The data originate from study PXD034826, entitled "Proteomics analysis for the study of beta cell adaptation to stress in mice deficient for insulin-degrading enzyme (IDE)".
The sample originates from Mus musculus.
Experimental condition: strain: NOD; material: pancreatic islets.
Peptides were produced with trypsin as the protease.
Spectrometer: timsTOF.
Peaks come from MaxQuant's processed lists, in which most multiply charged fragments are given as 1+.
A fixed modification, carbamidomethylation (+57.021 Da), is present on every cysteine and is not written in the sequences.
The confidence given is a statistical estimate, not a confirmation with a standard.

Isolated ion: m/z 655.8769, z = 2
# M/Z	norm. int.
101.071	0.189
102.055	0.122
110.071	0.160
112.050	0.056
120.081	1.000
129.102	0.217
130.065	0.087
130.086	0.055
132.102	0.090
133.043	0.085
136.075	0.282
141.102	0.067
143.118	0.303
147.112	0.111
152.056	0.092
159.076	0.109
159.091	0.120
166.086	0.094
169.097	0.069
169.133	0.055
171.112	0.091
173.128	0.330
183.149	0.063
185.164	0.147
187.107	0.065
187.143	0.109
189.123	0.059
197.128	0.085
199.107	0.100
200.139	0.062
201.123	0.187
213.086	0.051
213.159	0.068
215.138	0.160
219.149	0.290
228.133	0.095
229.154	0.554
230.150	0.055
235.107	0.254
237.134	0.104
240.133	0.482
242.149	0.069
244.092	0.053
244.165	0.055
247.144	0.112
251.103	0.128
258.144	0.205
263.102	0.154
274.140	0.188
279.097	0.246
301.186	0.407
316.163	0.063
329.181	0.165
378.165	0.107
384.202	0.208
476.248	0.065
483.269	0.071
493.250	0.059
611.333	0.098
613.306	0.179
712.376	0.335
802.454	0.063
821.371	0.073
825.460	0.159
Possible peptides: unassigned
Neutral mass: 1309.739 Da